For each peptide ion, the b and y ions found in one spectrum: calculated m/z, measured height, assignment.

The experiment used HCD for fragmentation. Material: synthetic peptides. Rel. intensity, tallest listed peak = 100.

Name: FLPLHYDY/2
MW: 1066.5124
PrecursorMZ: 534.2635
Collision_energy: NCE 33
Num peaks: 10
182.081 28 y1
261.160 27 b2
297.108 11 y2
404.187 52 y6(2+)
460.171 6 y3
460.729 2 y7(2+)
597.230 75 y4
710.314 14 y5
807.367 100 y6
920.451 4 y7

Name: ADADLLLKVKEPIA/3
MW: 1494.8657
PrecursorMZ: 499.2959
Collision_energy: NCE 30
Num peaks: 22
187.071 60 b2
203.139 6 y2
258.108 4 b3
300.192 39 y3
373.135 3 b4
392.750 2 y7(2+)
429.234 6 y4
449.292 3 y8(2+)
486.219 4 b5
505.834 8 y9(2+)
557.329 9 y5
562.376 23 y10(2+)
598.848 4 b11(2+)
599.304 3 b6
619.890 22 y11(2+)
647.374 5 b12(2+)
655.408 100 y12(2+)
656.398 34 y6
703.916 9 b13(2+)
712.922 67 y13(2+)
784.493 23 y7
897.577 18 y8

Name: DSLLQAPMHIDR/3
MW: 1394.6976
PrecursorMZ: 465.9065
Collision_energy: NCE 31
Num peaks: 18
175.119 22 y1
203.066 18 b2
270.648 13 y4(2+)
290.146 8 y2
316.150 14 b3
336.168 5 y5(2+)
384.695 54 y6(2+)
403.230 17 y3
420.213 46 y7(2+)
429.234 1 b4
484.243 7 y8(2+)
540.289 24 y4
540.785 23 y9(2+)
597.327 5 y10(2+)
671.329 14 y5
768.382 100 y6
839.419 49 y7
967.478 12 y8